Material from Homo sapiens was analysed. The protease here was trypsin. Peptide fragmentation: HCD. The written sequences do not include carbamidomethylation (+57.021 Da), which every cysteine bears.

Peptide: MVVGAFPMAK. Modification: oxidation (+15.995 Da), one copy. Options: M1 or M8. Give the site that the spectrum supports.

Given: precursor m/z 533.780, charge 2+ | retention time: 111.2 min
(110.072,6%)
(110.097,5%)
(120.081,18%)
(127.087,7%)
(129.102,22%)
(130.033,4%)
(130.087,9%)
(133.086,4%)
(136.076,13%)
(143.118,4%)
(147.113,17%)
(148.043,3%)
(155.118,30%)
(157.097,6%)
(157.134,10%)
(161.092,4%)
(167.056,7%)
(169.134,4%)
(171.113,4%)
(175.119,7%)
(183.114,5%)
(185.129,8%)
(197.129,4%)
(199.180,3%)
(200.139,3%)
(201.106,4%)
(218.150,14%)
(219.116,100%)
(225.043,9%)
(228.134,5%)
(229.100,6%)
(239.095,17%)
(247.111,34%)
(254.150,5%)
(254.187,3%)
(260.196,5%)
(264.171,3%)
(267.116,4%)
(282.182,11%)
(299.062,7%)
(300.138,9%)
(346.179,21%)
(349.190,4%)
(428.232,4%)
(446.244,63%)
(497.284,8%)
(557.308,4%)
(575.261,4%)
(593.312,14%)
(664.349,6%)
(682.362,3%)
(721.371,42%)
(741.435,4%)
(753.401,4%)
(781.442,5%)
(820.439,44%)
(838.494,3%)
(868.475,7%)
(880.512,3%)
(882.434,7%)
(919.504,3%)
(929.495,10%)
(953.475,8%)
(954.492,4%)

y4 at 446.244, y7 at 721.371 and y8 at 820.439 can be explained by M1 but not by M8. Modified at M1: M[Oxidation]VVGAFPMAK.

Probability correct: 90%
Interpreted peaks: 219.12 (a2); 446.24 (y4); 820.44 (y8); 721.37 (y7); 247.11 (b2); 129.10 (y1-H2O); 346.18 (b3); 120.08 (imm F); 147.11 (y1); 218.15 (y2); 593.31 (y5); 282.18 (b3-CH4SO); 130.09 (y1-NH3); 300.14 (int. PMA); 157.10 (int. VG); 229.10 (b2-H2O); 664.35 (y6); 228.13 (int. VGA); 183.11 (b2-CH4SO); 349.19 (y3); 428.23 (y4-H2O); 557.31 (b6-CH4SO); 200.14 (y2-H2O); 919.50 (y9)